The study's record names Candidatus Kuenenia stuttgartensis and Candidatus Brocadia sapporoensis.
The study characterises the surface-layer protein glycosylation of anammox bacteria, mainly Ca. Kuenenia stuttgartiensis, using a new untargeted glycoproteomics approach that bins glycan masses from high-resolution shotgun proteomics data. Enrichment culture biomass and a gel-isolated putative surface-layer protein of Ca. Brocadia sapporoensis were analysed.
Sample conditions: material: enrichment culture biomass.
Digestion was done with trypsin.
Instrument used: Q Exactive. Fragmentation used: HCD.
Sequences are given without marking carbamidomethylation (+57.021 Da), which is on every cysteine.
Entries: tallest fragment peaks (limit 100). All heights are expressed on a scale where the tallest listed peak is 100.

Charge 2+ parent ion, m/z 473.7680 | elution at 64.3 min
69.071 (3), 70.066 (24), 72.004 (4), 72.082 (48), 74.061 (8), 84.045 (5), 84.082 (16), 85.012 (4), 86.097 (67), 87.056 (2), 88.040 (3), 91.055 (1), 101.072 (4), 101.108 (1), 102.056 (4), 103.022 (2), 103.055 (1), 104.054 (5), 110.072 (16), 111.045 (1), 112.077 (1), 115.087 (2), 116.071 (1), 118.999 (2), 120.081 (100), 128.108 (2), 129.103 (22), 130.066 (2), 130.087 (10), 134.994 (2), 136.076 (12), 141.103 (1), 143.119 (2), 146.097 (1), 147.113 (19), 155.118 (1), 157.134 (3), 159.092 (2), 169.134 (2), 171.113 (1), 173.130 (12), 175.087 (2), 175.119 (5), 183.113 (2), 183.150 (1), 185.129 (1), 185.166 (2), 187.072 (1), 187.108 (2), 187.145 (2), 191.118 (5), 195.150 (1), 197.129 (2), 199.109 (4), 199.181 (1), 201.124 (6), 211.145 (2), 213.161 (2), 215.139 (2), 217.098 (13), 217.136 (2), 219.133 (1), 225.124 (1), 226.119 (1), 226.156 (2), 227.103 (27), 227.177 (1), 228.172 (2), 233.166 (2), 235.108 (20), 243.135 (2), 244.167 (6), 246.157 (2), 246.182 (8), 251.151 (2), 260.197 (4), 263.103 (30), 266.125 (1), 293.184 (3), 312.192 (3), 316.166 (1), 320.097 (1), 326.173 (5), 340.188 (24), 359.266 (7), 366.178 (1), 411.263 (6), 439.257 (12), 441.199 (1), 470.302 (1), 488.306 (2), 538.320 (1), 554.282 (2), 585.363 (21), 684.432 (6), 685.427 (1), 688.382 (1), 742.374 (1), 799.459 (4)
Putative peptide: FDVPEIVK
P(correct): 0.99
Formula: C45H71N9O13; Mass error: +4.6 ppm; Backbone bonds with an ion: 7 of 7; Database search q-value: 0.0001; Observed mass: 945.521 Da
Marked peaks: immonium P (70.066), immonium V (72.082), immonium E-H2O (84.045), immonium K-NH3 (84.082), immonium L/I (86.097), immonium D (88.040), immonium K (101.108), immonium E (102.056), immonium F (120.081), y1-H2O (129.103), y1-NH3 (130.087), y1 (147.113), internal-VP-CO (169.134), internal-IV-CO (185.166), internal-VP (197.129), internal-PE-CO (199.109), internal-IV (213.161), internal-EI-CO (215.139), internal-EI-H2O (225.124), internal-PE (227.103), y2-H2O (228.172), a2 (235.108), internal-EI (243.135), y2 (246.182), b2 (263.103), y5(2+) (293.184), internal-VPE (326.173), internal-PEI (340.188), y3 (359.266), internal-VPEI (439.257), internal-DVPE (441.199), y4-H2O (470.302), y4 (488.306), y5 (585.363), y6 (684.432), y7 (799.459)